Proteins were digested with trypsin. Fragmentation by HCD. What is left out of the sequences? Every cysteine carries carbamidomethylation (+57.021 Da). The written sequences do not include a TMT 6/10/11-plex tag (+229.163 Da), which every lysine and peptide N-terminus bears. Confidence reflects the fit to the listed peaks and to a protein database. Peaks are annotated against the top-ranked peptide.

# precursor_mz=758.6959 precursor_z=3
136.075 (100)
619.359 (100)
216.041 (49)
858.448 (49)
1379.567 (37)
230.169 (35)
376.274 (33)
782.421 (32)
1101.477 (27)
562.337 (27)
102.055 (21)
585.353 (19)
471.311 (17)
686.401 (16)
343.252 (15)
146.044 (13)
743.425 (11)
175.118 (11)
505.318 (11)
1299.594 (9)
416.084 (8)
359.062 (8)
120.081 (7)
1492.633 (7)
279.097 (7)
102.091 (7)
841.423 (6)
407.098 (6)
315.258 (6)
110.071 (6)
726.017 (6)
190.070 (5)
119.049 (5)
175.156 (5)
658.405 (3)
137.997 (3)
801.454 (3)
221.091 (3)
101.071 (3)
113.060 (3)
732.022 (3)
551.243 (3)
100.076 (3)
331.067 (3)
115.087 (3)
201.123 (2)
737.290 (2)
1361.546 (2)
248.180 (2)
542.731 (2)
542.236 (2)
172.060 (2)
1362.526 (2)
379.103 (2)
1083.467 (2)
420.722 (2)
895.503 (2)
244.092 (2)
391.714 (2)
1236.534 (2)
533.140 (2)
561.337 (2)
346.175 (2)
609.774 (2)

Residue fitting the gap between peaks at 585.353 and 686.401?
The separation is 101.048, consistent with threonine (T) at residue mass 101.048.

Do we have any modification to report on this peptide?
Yes, the peptide has phosphorylation on Y7.

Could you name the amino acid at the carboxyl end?
Lysine [K].

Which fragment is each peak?
immonium Q 101.071, immonium E 102.055, immonium Y 136.075, immonium Y(ph) 216.041, YG internal 221.091, intact tag 230.169, GGE internal 244.092, YD internal 279.097, a1 315.258, DY(ph)-CO internal 331.067, b1 343.252, DY(ph) internal 359.062, y1 376.274, Y(ph)Y-CO internal 379.103, y5++ 391.714, Y(ph)Y internal 407.098, GDY(ph) internal 416.084, b2 471.311, y2 505.318, y3 562.337, b3 585.353, y4 619.359, a4 658.405, b4 686.401, b5 743.425, y5 782.421, b6-NH3 841.423, b6 858.448, y6 895.503, b7-H2O 1083.467, b7 1101.477, b9-H2O 1361.546, b9 1379.567

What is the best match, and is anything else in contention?
IQNTGDY(ph)YDLYGGEK - 0.99